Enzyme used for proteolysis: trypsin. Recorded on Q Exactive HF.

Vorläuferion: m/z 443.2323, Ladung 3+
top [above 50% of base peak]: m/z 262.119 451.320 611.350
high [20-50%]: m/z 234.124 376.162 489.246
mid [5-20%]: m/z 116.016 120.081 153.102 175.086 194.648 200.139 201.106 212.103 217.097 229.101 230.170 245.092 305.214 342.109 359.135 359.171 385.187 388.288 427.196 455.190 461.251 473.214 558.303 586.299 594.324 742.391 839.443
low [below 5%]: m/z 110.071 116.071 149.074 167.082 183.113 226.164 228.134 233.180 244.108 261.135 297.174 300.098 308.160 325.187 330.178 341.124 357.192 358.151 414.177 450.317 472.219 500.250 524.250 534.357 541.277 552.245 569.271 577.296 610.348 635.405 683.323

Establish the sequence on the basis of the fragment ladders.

The uncharged mass of the precursor at m/z 443.2323 (3+) is 1326.675 Da.

Stepping through the y ions from the C-terminus, beginning from water plus a proton (19.018):
y1 451.320: +432.302 = K(+304.21)
y2 611.350: +160.030 = C(+57.02)
y3 742.391: +131.041 = M
y4 839.443: +97.052 = P
How far from the last y ion to MH+? 488.24 = residues left unassigned

b ladder, read from the N-terminal end, beginning with a proton (1.007):
b2 262.119: +261.112 = a gap that may be F + N (this step gives no order)
b3 376.162: +114.043 = N
b4 489.246: +113.084 = L/I
b5 586.299: +97.053 = P
MH+ minus water minus the last b ion: 723.37 = residues left unassigned

So far the sequence reads {261.112}NLPMC[Carbamidomethyl]K[TMTpro], with masses in place of the unread parts. Any L could be I.

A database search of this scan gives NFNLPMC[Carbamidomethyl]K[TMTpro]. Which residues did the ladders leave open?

- NF: calculated 261.111, observed 261.112
Whole peptide: calculated 1326.675 Da, measured 1326.675.

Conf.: confident, 99%
Peak identities: 451.320 y1 | 226.164 y1^2 | 611.350 y2 | 742.391 y3 | 839.443 y4 | 262.119 b2 | 376.162 b3 | 489.246 b4 | 586.299 b5 | 594.324 y2-NH3 | 244.108 b2-H2O | 245.092 b2-NH3 | 358.151 b3-H2O | 359.135 b3-NH3 | 472.219 b4-NH3 | 569.271 b5-NH3 | 234.124 a2 | 461.251 a4 | 558.303 a5 | 200.139 int. NL-CO | 201.106 int. PM-CO | 228.134 int. NL | 229.101 int. PM | 325.187 int. NLP | 120.081 imm(F) | 305.214 tag ion